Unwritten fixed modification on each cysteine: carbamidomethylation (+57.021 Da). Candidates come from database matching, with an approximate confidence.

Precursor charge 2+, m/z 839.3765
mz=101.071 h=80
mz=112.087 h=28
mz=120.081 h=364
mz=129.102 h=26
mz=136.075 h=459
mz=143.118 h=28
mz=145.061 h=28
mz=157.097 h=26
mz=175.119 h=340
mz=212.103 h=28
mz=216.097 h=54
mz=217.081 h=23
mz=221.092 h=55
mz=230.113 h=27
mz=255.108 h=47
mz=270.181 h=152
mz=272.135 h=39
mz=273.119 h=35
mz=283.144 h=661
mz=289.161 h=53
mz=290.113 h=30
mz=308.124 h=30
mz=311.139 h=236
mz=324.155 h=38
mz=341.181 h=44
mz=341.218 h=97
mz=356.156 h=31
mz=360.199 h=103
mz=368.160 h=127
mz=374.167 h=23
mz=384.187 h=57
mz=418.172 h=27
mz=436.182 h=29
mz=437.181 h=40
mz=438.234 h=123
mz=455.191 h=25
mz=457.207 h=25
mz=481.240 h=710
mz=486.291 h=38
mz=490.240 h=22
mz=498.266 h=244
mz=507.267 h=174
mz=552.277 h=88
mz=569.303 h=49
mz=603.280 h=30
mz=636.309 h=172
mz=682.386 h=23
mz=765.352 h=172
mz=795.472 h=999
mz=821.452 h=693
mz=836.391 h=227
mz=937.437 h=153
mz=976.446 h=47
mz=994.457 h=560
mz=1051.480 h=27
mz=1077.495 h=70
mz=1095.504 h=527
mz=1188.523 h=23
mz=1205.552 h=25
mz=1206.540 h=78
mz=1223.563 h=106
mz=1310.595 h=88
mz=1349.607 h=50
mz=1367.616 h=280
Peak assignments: 175.12 [y1 +R], 289.16 [y2 +N], 360.20 [y3 +A], 507.27 [y4 +F], 636.31 [y5 +E], 765.35 [y6 +E], 836.39 [y7 +A], 937.44 [y8 +T], 994.46 [y9 +G], 1095.50 [y10 +T], 1223.56 [y11 +Q], 1310.60 [y12 +S], 1367.62 [y13 +G], 311.14 [b2 +FY], 368.16 [b3 +G], 455.19 [b4 +S], 272.14 [y2-NH3], 490.24 [y4-NH3], 976.45 [y9-H2O], 1077.50 [y10-H2O], 1205.55 [y11-H2O], 1206.54 [y11-NH3], 603.28 [y11-H2O^2], 1349.61 [y13-H2O], 437.18 [b4-H2O], 283.14 [a2], 145.06 [int(GS)], 212.10 [int(QT-H2O)], 216.10 [int(SQ)], 221.09 [int(YG)], 230.11 [int(QT)], 255.11 [int(GSQ-H2O)], 273.12 [int(GSQ)], 290.11 [int(YGS-H2O)], 308.12 [int(YGS)], 374.17 [int(GSQT)], 436.18 [int(YGSQ)], 101.07 [imm Q], 112.09 [imm R-NH3], 120.08 [imm F], 136.08 [imm Y]
Candidates, best first: {"FYGSQTGTAEEFANR": "very strong"}
Modified residues: none
Formula: C73H104N20O26
Calculated monoisotopic mass: 1676.7431 Da
Precursor error: -2.7 ppm
Explained intensity: 61%
Bonds covered: 13 of 14
From protein: NADPH--cytochrome P450 reductase (POR, P16435)
Measured neutral mass: 1676.738 Da

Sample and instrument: The sample analysed here came from Homo sapiens. The sample: clinical group: histologically normal; time: adult; material: liver; extract: basic reversed-phase peptide fractionation; method: basic reversed-phase fractionation, LTQ Orbitrap Velos; fraction: 15. For these spectra the fragmentation method was HCD.